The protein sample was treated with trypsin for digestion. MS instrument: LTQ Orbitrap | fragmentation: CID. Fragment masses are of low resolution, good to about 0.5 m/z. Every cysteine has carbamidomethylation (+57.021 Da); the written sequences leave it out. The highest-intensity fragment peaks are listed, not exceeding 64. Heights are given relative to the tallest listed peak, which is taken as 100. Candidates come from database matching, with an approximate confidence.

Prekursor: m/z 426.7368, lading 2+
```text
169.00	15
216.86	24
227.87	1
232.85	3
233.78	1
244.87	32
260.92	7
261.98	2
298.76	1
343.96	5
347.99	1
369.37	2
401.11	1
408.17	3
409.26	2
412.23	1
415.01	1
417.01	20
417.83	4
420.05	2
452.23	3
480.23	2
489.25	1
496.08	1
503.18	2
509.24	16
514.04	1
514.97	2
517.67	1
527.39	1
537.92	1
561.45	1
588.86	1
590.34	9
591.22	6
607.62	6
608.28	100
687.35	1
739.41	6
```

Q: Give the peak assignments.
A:
* 452.23 = y4
* 509.24 = y5
* 590.34 = y6-H2O
* 608.28 = y6
* 739.41 = y7

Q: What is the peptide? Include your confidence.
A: LMVGGFTK, probability 0.99

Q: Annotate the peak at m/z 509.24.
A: The peak at m/z 509.24 comes from y5, that is, the last 5 residues (GGFTK), charge 1+.

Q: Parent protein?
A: Lysine--tRNA ligase (lysS, B2UQ97), residues 236 to 243.

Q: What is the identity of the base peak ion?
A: m/z 608.28 = y6; the last 6 residues (VGGFTK), charge 1+.

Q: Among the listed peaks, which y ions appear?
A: y4, y5, y6 and y7.